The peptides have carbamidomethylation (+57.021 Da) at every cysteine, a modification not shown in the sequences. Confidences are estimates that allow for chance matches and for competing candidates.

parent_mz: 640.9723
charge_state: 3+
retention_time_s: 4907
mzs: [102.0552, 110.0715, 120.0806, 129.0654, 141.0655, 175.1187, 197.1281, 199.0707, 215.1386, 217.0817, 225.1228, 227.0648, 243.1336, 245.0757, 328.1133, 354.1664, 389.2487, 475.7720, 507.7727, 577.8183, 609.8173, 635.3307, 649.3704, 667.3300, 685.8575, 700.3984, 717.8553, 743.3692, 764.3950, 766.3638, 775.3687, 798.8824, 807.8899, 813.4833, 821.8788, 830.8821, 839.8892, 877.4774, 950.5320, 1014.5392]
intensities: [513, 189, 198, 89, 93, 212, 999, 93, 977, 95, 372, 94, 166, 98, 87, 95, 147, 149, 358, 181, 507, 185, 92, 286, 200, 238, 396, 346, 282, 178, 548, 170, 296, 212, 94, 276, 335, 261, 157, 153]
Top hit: ELEDTDGFHIDM[Oxidation]ITLR
Chance of being right: 99%
Mods: oxidation on M12 | Chemical formula: C82H129N21O30S | Theoretical neutral mass: 1919.8935 Da | Precursor error: +0.8 ppm | Bond coverage: 11 of 15 | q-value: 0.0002 | Measured neutral mass: 1919.895 Da | Residues whose order the peaks leave open: E1-L2, G7-F8, M12-I13, T14-L15
Matched peaks:
  175.1187 y1
  389.2487 y3
  649.3704 y5
  764.3950 y6
  877.4774 y7
  1014.5392 y8
  507.7727 y8++
  609.8173 y10++
  667.3300 y11++
  717.8553 y12++
  775.3687 y13++
  839.8892 y14++
  243.1336 b2
  700.3984 y6-CH4SO
  813.4833 y7-CH4SO
  475.7720 y8-CH4SO++
  577.8183 y10-CH4SO++
  635.3307 y11-CH4SO++
  685.8575 y12-CH4SO++
  743.3692 y13-CH4SO++
  766.3638 y13-H2O++
  807.8899 y14-CH4SO++
  830.8821 y14-H2O++
  225.1228 b2-H2O
  354.1664 b3-H2O
  102.0552 a1
  215.1386 a2
  199.0707 int. DT-H2O
  217.0817 int. DT
  227.0648 int. ED-H2O
  245.0757 int. ED
  110.0715 Imm-H
  120.0806 Imm-F

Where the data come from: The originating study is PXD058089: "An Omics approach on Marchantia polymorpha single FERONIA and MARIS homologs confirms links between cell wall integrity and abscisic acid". In terms of species, the sample is from Marchantia polymorpha. Proteins were subjected to digestion with trypsin. Fragmentation by HCD; spectra measured on Q Exactive Plus.